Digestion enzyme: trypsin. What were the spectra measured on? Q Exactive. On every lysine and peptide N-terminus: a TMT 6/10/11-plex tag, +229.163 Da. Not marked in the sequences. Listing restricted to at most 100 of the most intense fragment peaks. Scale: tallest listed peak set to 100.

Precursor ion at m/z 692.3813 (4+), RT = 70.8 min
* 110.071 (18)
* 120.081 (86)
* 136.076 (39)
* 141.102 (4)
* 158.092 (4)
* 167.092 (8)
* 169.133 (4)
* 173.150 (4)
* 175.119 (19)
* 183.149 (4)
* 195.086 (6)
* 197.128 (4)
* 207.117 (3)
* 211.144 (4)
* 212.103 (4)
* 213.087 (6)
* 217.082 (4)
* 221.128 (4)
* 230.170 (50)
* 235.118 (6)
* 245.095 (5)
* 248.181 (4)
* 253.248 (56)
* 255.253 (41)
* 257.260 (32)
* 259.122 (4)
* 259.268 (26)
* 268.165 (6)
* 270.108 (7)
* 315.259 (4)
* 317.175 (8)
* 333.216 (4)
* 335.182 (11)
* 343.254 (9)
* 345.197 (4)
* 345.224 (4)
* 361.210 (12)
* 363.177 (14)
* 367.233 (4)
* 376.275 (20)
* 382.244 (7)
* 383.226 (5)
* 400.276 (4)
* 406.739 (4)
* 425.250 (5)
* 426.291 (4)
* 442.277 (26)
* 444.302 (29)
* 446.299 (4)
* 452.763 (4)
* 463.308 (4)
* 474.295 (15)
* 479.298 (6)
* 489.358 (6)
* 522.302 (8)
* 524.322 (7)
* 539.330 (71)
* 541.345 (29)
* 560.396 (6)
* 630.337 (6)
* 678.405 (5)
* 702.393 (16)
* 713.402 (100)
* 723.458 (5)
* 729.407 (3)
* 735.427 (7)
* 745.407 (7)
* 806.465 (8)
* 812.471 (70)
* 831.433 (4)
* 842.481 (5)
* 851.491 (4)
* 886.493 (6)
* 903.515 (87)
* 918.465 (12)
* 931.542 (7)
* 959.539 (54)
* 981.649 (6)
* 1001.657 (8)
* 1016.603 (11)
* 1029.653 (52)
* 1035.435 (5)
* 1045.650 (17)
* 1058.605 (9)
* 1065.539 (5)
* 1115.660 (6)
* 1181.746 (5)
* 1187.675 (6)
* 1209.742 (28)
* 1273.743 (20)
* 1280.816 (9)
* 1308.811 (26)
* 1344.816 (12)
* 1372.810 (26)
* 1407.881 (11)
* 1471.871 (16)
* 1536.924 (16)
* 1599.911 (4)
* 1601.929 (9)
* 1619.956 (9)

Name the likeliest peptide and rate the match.
MIPTKPM(+15.99)VVETFSEYPPLGR
ID confidence: near certain
Not ruled out: -

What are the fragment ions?
175.119 (y1); 345.224 (y3); 442.277 (y4); 539.330 (y5); 702.393 (y6); 831.433 (y7); 918.465 (y8); 1065.539 (y9); 361.210 (b1); 474.295 (b2); 1029.653 (b5); 1273.743 (b7); 1372.810 (b8); 1471.871 (b9); 851.491 (b11 2+); 158.092 (y1-NH3); 425.250 (y4-NH3); 522.302 (y5-NH3); 1209.742 (b7-CH4SO); 1308.811 (b8-CH4SO); 1407.881 (b9-CH4SO); 1536.924 (b10-CH4SO); 842.481 (b11-H2O 2+); 959.539 (b13-H2O 2+); 333.216 (a1); 446.299 (a2); 1001.657 (a5); 1344.816 (a8); 268.165 (PLG internal); 120.081 (imm F); 136.076 (imm Y); 230.170 (cleaved tag)

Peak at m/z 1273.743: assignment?
The ion b7 accounts for m/z 1273.743: the first 7 residues (MIPTKPM), charge 1+.

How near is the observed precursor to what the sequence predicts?
The error is +2.1 ppm, given a calculated m/z of 692.3798.

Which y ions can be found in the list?
y1, y3, y4, y5, y6, y7, y8 and y9.

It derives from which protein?
Elongation factor 1-alpha (KIW84_065173, A0A9D4WEL5, Pisum sativum), residues 392 to 411; it is shared, with other genes numbering 1.